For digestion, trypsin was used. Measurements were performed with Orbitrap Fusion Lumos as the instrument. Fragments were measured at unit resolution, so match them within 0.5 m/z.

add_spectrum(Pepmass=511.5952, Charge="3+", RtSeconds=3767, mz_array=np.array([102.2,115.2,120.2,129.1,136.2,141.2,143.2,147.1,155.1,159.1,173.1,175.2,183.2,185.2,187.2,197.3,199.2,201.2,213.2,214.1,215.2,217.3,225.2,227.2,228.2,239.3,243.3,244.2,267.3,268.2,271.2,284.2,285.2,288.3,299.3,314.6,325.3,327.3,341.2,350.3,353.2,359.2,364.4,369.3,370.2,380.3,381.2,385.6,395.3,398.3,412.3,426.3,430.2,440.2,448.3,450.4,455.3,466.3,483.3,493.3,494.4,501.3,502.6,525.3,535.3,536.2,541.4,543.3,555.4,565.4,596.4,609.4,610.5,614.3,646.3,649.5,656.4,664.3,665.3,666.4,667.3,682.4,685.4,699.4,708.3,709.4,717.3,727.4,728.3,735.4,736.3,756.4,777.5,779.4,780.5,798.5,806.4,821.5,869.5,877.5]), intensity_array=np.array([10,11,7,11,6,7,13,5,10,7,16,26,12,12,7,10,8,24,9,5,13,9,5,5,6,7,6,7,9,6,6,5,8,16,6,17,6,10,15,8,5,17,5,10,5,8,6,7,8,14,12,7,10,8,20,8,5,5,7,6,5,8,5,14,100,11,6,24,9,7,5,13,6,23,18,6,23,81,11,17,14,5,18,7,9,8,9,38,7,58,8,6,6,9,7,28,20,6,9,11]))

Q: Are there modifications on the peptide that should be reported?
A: Yes; carbamidomethylation on C12.

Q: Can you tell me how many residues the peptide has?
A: The peptide has 14 residues.

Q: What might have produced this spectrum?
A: ADDKLIAAAESC[Carbamidomethyl]IR
Conf.: near certain

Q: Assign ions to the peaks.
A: y1 175.2, b2 187.2, y2-NH3 271.2, y2 288.3, b7²⁺ 364.4, b4-H2O 412.3, y3 448.3, b5-H2O 525.3, y4 535.3, y4 13C 536.2, b5 or b11²⁺ 543.3, b12-H2O²⁺ 614.3, y5-H2O 646.3, b6 656.4, y5 664.3, y5 13C 665.3, y6-H2O 717.3, b7 727.4, b7 13C 728.3, y6 735.4, y6 13C 736.3, b8 798.5, y7 806.4, b9 869.5, y8 877.5

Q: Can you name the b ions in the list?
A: b2, b6, b7, b8 and b9.